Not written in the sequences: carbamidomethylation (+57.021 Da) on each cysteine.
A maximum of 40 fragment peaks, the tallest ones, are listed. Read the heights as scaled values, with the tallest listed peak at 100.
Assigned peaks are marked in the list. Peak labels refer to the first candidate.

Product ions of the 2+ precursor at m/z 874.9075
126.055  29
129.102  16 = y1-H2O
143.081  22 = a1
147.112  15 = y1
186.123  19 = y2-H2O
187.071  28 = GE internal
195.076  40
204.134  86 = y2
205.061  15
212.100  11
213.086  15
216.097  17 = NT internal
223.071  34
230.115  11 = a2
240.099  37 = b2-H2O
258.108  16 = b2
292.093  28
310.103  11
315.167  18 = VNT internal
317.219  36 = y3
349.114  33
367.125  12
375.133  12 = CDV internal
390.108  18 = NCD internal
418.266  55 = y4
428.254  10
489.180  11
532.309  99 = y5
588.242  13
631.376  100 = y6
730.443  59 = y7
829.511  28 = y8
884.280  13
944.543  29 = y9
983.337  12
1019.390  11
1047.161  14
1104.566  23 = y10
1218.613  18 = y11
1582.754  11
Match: (ac)-QSSGENCDVVVNTLGK
Confidence: near certain, 99%
Modifications: acetylation on the N-terminus; Theoretical neutral mass: 1747.8047 Da; Protein match: Polymeric immunoglobulin receptor (PIGR, P01833); Residues: 273-288; Taxon: Homo sapiens; Precursor neutral mass: 1747.800 Da

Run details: Species: Homo sapiens. For digestion, trypsin was used. The peptide ions were fragmented by HCD.